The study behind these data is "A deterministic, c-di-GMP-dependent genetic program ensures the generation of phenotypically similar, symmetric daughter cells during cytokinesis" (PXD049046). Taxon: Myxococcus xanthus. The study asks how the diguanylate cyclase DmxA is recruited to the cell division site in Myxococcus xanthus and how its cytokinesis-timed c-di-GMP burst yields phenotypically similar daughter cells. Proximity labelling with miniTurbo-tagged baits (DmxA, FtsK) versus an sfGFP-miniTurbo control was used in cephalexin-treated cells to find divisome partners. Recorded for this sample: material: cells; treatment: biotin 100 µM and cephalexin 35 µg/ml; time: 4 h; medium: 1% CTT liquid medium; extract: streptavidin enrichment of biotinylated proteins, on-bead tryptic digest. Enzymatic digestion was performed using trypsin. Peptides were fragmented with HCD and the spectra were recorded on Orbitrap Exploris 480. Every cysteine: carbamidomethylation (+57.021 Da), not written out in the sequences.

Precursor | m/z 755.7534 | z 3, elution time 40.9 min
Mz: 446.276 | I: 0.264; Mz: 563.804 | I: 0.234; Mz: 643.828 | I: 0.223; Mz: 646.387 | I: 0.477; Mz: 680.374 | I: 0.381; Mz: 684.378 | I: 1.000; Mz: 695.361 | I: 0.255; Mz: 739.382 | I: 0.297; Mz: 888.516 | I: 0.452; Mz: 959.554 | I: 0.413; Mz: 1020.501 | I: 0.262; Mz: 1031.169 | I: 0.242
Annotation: y4 at 446.276; y6 +TV at 646.387; y8 +EL at 888.516; y9 +A at 959.554; b8 at 695.361
Proposed peptide: TPAPAGVTLEQLQAELTVSLAR
Chance of being right: 60%